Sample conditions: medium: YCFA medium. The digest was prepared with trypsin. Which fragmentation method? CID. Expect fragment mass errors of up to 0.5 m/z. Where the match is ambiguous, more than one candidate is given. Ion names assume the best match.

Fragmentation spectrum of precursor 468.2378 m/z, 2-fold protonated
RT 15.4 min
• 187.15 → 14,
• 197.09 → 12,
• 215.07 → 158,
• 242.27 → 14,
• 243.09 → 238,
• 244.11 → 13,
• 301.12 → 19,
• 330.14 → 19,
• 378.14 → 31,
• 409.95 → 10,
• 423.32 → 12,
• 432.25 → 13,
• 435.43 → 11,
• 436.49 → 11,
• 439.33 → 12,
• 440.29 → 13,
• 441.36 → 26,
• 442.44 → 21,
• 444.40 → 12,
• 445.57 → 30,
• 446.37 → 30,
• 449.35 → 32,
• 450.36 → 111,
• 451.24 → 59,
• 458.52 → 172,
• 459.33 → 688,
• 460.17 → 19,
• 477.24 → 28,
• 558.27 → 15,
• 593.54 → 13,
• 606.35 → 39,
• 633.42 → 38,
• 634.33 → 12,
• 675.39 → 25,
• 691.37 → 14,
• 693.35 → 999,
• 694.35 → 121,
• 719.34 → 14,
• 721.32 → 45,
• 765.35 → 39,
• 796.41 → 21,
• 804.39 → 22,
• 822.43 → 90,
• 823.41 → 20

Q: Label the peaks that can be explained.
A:
y4 378.14
y5 477.24
y6 606.35
y7 693.35
y8 822.43
b2 243.09
y7-H2O 675.39
y8-H2O 804.39
a2 215.07
prec-H2O++ 459.33
y7 M+1 694.35
y8 M+1 823.41

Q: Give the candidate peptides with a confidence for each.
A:
- IESEVSGSK, 0.99

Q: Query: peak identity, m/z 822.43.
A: m/z: 822.43 | Ion: y8 | Description: the last 8 residues (ESEVSGSK), charge 1+

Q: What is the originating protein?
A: Beta-galactosidase (SAMN02745229_03263, A0A1M6C3T4, Butyrivibrio fibrisolvens), residues 167 to 175.

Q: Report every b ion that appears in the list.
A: b2.

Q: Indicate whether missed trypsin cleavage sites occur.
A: No missed cleavages.